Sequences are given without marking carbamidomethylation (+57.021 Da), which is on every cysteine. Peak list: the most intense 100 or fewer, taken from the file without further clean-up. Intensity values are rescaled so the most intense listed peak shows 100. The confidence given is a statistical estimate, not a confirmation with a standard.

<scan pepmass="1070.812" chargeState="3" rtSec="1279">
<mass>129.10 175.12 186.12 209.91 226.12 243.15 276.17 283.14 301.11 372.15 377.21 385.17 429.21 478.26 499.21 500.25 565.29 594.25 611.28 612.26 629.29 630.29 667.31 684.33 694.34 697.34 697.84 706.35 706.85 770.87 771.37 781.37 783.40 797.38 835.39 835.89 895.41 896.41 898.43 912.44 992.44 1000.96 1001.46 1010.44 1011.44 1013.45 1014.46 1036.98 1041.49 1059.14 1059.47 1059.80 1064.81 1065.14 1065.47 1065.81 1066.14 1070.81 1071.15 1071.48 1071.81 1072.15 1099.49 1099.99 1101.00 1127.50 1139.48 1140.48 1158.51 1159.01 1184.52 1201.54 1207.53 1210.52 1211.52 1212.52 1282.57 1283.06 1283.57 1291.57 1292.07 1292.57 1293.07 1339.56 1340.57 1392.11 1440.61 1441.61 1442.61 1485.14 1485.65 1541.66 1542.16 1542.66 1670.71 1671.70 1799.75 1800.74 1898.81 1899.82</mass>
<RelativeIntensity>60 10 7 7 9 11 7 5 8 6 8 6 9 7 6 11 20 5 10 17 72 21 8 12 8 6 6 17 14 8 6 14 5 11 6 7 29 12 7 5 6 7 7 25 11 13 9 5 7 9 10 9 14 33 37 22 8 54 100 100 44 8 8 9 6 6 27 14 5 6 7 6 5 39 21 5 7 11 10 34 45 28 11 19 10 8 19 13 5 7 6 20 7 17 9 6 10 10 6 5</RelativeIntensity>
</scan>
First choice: KNGEAEPATDNGKVEETTEAEDNSESTTTR (confidence 99%)
Mods: none
Elemental formula: C126H204N38O60
Share of listed intensity explained: 87%
Backbone bonds with an ion: 26 of 29
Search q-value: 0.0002
Taxon: Macrostomum lignano
Neutral mass: 3209.414 Da
Ions assigned: 175.12 = y1; 186.12 = int GK; 226.12 = b2-NH3; 243.15 = b2; 276.17 = y2; 283.14 = b3-NH3; 301.11 = int NGE; 372.15 = int NGEA; 377.21 = y3; 385.17 = int PATD; 429.21 = b4; 478.26 = y4; 499.21 = int PATDN; 500.25 = b5; 565.29 = y5; 611.28 = b6-H2O; 612.26 = b6-NH3; 629.29 = b6; 630.29 = b6 13C; 694.34 = y6; 697.34 = b14-H2O++; 697.84 = b14-NH3++; 706.35 = b14++; 706.85 = b14++ 13C; 770.87 = b15++; 771.37 = b15++ 13C; 781.37 = y7; 797.38 = b8; 835.39 = b16++; 835.89 = b16++ 13C; 895.41 = y8; 896.41 = y8 13C; 898.43 = b9; 1000.96 = b19++; 1001.46 = b19++ 13C; 1010.44 = y9; 1011.44 = y9 13C; 1013.45 = b10; 1014.46 = b10 13C; 1064.81 = parent-H2O+++; 1065.14 = parent-NH3+++; 1065.47 = parent-NH3+++ 13C; 1065.81 = parent-NH3+++ 13C2; 1066.14 = parent-NH3+++ 13C3; 1070.81 = parent+++; 1071.15 = parent+++ 13C; 1071.48 = parent+++ 13C2; 1071.81 = parent+++ 13C3; 1099.49 = y20++; 1099.99 = y20++ 13C; 1127.50 = b11; 1139.48 = y10; 1140.48 = y10 13C; 1158.51 = b22++; 1159.01 = b22++ 13C; 1184.52 = b12; 1207.53 = y22++; 1210.52 = y11; 1211.52 = y11 13C; 1212.52 = y11 13C2; 1282.57 = y24-H2O++; 1283.06 = y24-H2O++ 13C; 1283.57 = y24-H2O++ 13C2; 1291.57 = y24++; 1292.07 = y24++ 13C; 1292.57 = y24++ 13C2; 1293.07 = y24++ 13C3; 1339.56 = y12; 1340.57 = y12 13C; 1440.61 = y13; 1441.61 = y13 13C; 1442.61 = y13 13C2; 1541.66 = y14; 1542.66 = y14 13C; 1670.71 = y15; 1671.70 = y15 13C; 1799.75 = y16; 1800.74 = y16 13C; 1898.81 = y17; 1899.82 = y17 13C

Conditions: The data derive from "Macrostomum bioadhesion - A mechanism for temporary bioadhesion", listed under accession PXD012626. The analysed material came from Macrostomum lignano. Conditions of this sample: strain: DV1; material: tail tissue; extract: deglycosylated. Protease for the digest: Lys-N. Instrument: Q Exactive, HCD.